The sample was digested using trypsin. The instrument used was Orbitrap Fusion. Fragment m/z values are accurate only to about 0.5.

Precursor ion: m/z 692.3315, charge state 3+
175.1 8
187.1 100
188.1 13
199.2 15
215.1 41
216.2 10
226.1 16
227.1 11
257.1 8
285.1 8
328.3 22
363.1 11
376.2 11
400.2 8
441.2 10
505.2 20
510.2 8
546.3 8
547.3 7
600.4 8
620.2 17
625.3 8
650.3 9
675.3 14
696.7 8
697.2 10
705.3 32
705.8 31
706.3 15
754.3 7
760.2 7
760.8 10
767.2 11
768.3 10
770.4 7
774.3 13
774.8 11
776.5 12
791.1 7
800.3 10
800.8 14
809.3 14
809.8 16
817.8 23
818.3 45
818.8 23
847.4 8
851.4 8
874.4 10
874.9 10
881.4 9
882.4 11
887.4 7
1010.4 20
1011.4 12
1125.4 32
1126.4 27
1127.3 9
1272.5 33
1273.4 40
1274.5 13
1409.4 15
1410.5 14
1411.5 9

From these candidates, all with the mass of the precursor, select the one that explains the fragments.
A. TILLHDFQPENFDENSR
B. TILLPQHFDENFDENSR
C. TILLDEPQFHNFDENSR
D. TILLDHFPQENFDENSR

Option B. b and y ions matched: 13 for A, 17 for B, 13 for C and 14 for D.

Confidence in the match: confident
Assignments:
175.1	y(1)
187.1	a(2)
215.1	b(2)
328.3	b(3)
376.2	y(3)
441.2	b(4) or y(7)++
505.2	y(4)
510.2	a(5)
620.2	y(5)
705.3	y(11)++
760.2	y(12)-H2O++
767.2	y(6)
818.3	y(13)++
874.9	y(14)++
881.4	y(7)
1010.4	y(8)
1011.4	y(8) iso1
1125.4	y(9)
1126.4	y(9) iso1
1272.5	y(10)
1409.4	y(11)
1410.5	y(11) iso1